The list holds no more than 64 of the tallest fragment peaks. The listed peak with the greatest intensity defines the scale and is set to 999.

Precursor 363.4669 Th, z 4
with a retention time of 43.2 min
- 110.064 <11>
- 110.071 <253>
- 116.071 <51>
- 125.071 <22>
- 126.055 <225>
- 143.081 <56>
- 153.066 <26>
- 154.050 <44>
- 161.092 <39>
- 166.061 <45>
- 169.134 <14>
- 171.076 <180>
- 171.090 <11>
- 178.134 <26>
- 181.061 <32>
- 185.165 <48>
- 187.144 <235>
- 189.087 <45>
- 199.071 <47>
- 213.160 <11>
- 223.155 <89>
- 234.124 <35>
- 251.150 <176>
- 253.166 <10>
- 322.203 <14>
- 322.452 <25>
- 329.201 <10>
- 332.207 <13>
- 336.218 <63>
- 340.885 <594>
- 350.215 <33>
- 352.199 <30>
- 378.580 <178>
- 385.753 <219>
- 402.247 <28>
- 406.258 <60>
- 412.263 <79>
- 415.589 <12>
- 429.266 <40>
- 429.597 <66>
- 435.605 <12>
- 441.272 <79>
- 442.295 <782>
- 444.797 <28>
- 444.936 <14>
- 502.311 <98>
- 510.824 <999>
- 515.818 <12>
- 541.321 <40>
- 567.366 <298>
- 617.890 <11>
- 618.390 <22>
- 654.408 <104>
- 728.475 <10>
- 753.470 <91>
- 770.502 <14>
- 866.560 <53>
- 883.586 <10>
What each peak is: 402.25 is y_4; 336.22 is y_6^2; 770.50 is y_7; 385.75 is y_7^2; 883.59 is y_8; 442.30 is y_8^2; 510.82 is y_9^2; 340.89 is y_9^3; 567.37 is y_10^2; 378.58 is y_10^3; 617.89 is y_11^2; 412.26 is y_11^3; 441.27 is y_12^3; 541.32 is y_5-17; 654.41 is y_6-17; 753.47 is y_7-17; 866.56 is y_8-17; 502.31 is y_9-17^2; 199.07 is b_2-18; 189.09 is a_2; 185.17 is int(LV-28); 213.16 is int(LV); 223.16 is int(LH-28); 251.15 is int(LH); 352.20 is int(TLH); 110.07 is H immonium
Proposed peptide: ESTLHLVLRLRGG - 0.99
Mods: none
Formula: C63H111N21O18
Monoisotopic mass: 1449.8416 Da
Bond coverage: 8 of 12
Stretches of unproven order: L8-R9, L10-G13

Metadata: The sample originates from Homo sapiens. The experiment used HCD for fragmentation.